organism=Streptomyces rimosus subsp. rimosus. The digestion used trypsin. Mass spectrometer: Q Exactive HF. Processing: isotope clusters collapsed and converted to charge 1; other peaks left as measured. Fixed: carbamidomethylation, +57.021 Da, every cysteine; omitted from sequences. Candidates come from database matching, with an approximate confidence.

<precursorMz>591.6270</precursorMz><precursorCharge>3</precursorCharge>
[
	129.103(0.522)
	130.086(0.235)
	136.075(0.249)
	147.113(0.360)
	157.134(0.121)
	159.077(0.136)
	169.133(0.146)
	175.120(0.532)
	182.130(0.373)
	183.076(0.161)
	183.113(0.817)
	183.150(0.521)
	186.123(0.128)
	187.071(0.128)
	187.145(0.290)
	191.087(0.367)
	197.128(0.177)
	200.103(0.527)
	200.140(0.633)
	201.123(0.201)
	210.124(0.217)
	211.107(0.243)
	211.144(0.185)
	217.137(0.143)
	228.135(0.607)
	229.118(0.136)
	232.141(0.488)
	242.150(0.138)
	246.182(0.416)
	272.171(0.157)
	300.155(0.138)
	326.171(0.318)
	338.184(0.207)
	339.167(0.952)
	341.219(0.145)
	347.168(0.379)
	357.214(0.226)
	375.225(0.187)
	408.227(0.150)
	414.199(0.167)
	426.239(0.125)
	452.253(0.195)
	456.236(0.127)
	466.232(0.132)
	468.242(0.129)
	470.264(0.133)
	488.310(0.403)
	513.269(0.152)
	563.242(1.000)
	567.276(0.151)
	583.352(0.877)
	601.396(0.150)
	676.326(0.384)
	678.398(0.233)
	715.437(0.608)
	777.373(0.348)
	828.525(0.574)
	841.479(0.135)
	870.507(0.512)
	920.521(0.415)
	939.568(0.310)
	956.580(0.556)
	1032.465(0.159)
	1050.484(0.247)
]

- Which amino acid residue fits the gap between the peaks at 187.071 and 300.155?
  Subtraction gives 113.084, which matches the residue mass of leucine or isoleucine (L/I) (113.084).

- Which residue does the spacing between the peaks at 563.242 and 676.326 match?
  Observed 113.084, residue mass 113.084, matched to leucine or isoleucine (L/I).

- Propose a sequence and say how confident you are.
  ADLNVPLDGTTITDDGR 0.99

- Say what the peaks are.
  175.120 [y1]; 232.141 [y2]; 347.168 [y3]; 563.242 [y5]; 676.326 [y6]; 777.373 [y7]; 1050.484 [y10]; 187.071 [b2]; 300.155 [b3]; 414.199 [b4]; 513.269 [b5]; 1032.465 [y10-H2O]; 159.077 [a2]; 326.171 [int PLD]

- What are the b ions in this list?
  b2, b3, b4 and b5.

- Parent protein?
  Phosphoglycerate kinase (pgk, A0ABY3ZB14), residues 21 to 37.

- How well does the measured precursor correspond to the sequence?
  That is an error of +0.2 ppm, since the calculated m/z is 591.6269.